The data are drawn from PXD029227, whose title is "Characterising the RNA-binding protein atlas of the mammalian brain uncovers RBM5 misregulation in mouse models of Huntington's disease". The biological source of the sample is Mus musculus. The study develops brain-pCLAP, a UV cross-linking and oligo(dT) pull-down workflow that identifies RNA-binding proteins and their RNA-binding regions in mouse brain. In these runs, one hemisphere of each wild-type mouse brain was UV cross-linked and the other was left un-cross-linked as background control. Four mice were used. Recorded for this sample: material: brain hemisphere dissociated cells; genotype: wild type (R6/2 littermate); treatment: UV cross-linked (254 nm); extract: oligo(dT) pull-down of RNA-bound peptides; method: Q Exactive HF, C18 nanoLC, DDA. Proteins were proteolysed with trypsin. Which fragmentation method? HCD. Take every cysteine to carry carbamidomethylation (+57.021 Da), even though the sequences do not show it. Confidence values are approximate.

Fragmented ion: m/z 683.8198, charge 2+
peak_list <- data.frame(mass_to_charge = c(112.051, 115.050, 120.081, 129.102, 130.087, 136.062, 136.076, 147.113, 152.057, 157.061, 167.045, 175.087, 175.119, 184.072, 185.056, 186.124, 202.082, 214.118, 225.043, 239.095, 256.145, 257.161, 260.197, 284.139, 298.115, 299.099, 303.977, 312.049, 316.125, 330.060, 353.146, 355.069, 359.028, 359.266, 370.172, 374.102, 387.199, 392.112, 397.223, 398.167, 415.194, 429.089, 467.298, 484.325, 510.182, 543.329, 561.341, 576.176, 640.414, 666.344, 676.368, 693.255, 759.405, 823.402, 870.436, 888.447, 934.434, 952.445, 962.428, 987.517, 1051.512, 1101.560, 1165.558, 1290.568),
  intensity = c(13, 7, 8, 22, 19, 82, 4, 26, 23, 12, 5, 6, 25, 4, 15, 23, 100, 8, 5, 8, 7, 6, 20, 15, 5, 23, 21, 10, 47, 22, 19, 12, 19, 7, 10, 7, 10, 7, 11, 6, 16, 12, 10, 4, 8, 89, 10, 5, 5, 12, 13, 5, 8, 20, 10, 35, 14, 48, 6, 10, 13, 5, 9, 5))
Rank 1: SNNVEM[Oxidation]DW[Oxidation]VLK
Est. probability: 90%
Competing matches: nothing close
PTMs: oxidation on M6 and oxidation on W8
Theoretical neutral mass: 1365.6235 Da
Precursor error: +1.2 ppm
Intensity explained: 57%
Bonds covered: 9 of 10
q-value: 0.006
From protein: Heterogeneous nuclear ribonucleoprotein H (Hnrnph1, O35737)
Location: 88-98
Organism: Mus musculus
Measured neutral mass: 1365.625 Da
Residues the ladder does not order: S1-N2
Assigned peaks: y1 (147.113) | y2 (260.197) | y3 (359.266) | y4 (561.341) | y5 (676.368) | y6 (823.402) | y7 (952.445) | y8 (1051.512) | y9 (1165.558) | b2 (202.082) | b3 (316.125) | b4 (415.194) | y1-H2O (129.102) | y1-NH3 (130.087) | y4-H2O (543.329) | y6-CH4SO (759.405) | y7-CH4SO (888.447) | y7-H2O (934.434) | y8-CH4SO (987.517) | y9-CH4SO (1101.560) | b2-H2O (184.072) | b2-NH3 (185.056) | b3-H2O (298.115) | b3-NH3 (299.099) | b4-NH3 (398.167) | a4 (387.199) | int. EM[Oxidation]D-H2O (374.102) | int. EM[Oxidation]D (392.112)